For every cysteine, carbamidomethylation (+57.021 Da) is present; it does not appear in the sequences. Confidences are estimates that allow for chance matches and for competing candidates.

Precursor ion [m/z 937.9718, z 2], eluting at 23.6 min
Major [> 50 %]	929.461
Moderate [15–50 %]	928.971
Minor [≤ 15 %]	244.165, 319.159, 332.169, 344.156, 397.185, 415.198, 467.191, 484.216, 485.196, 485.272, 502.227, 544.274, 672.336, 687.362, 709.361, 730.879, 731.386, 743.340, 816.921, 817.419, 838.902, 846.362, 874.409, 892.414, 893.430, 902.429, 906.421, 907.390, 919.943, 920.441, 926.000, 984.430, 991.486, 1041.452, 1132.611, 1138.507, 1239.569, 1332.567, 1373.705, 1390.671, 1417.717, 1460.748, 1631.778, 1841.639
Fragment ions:
  244.165 y2 +PK
  485.272 y5 +PGS
  1132.611 y11
  1373.705 y14 +PGS
  687.362 y14^2
  1460.748 y15 +S
  730.879 y15^2
  816.921 y17^2 +TA
  344.156 b3 +QNT
  415.198 b4 +A
  502.227 b5 +S
  1390.671 b14
  1631.778 b17 +PGS
  397.185 b4-18
  484.216 b5-18
  485.196 b5-17
  928.971 precursor-18^2
  929.461 precursor-17^2
  731.386 y15^2 iso1
  817.419 y17^2 iso1
Assignment: QNTASPGSPVNSHLPGSPK
How sure: probable, 90%
Chemical formula: C79H127N25O28
Monoisotopic mass: 1873.9282 Da
Mass error: +0.4 ppm
Intensity explained: 73%
Backbone bonds with an ion: 7 of 18

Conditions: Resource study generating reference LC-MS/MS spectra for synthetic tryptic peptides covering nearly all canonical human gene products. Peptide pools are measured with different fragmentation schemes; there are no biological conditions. Recorded for this sample: run type: standard. The peptide ions were fragmented by HCD. Source: synthetic peptides.